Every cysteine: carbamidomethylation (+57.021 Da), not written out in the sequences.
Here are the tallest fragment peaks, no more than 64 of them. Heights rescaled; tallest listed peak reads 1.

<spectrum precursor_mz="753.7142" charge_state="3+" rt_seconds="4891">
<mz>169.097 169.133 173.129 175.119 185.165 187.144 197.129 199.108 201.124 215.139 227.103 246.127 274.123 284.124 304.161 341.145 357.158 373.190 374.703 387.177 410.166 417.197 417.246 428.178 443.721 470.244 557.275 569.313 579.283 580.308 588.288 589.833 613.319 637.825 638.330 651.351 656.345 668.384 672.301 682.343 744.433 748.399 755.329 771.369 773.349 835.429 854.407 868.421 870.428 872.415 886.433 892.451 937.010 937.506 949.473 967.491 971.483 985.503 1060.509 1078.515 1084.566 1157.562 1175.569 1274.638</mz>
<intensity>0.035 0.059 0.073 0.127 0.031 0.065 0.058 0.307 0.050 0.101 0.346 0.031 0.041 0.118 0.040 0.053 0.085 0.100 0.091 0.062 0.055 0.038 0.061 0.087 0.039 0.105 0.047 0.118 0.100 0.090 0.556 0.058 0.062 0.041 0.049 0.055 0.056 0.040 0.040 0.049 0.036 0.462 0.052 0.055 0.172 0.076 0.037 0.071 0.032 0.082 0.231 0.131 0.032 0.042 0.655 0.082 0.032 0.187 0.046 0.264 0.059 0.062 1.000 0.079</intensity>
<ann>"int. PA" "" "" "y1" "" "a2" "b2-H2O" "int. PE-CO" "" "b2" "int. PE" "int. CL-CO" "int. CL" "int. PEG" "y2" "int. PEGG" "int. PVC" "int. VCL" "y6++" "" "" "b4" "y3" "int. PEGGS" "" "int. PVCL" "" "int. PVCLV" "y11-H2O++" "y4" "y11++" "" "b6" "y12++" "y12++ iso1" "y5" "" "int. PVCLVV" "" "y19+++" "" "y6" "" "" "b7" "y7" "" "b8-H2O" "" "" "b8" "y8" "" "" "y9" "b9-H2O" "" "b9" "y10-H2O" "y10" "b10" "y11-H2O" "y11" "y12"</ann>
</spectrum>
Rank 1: LTDSPVCLVVPEGGSPAYLER (99%)
Calculated monoisotopic mass: 2258.1253 Da | Explained intensity: 87% | Bond coverage: 17 of 20 | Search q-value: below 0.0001 | Protein's organism: Myxococcus xanthus | Neutral mass: 2258.121 Da | Residues whose order the peaks leave open: L1-T2, D3-S4, P5-V6

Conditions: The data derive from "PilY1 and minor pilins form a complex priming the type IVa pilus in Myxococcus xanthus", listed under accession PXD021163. The origin of the sample is Myxococcus xanthus DK 1622. Conditions of this sample: strain: DK1622 derivative. Proteolytic enzyme: trypsin. Instrument = Q Exactive.